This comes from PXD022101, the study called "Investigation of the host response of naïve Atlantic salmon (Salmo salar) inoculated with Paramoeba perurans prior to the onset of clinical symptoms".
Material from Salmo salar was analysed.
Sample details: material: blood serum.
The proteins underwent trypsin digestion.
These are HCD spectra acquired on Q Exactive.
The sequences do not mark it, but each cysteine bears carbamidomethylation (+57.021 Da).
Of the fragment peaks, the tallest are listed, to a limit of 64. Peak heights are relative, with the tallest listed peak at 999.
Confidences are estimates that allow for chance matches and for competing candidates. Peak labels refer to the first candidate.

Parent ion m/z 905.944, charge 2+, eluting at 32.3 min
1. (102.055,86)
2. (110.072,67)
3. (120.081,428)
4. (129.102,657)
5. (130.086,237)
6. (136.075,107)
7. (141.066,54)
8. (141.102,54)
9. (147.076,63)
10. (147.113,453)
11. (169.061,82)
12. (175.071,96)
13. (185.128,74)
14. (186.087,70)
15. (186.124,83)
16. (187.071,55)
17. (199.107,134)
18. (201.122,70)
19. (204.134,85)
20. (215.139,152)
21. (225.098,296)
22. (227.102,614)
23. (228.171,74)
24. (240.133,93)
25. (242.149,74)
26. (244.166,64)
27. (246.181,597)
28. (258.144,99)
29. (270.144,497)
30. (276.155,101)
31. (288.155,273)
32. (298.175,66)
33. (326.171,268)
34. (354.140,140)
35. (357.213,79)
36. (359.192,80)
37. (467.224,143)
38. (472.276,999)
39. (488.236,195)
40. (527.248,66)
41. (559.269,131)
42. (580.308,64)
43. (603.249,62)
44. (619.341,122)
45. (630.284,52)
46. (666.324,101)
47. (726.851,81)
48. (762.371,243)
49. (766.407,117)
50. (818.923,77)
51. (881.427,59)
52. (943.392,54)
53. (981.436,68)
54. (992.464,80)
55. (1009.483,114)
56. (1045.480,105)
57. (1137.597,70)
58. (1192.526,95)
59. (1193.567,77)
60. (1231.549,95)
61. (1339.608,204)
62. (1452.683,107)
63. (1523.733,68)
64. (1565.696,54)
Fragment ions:
y4: 472.28
y1-H2O: 129.10
internal PE: 227.10
y2: 246.18
b3-H2O: 270.14
y1: 147.11
imm(F): 120.08
b3: 288.16
internal PEV: 326.17
y13++: 762.37
y1-NH3: 130.09
b12: 1339.61
internal PE-CO: 199.11
y5: 619.34
y6: 766.41
y8: 1009.48
y12: 1452.68
b10: 1045.48
internal Q(+0.98)K: 258.14
b2: 175.07
b11: 1192.53
imm(E): 102.06
internal GE-H2O: 169.06
y12++: 726.85
b4: 359.19
y8-NH3: 992.46
y3-H2O: 357.21
y14++: 818.92
internal LAG: 242.15
y2-H2O: 228.17
internal LA: 185.13
internal SL: 201.12
y9: 1137.60
y13: 1523.73
b6-H2O: 527.25
a2: 147.08
y7: 881.43
internal GE: 187.07
b14: 1565.70
Sequence: SSLAGEQ(+0.98)KQDFFPEVK - 0.98
Elemental formula: C81H123N19O28
Calculated monoisotopic mass: 1809.8785 Da
Source protein: Fibrinogen alpha chain (LOC106578169, A0A1S3N9Y0)
Position in protein: 237-252
Measured neutral mass: 1809.873 Da
Stretches of unproven order: G5-Q7, P13-E14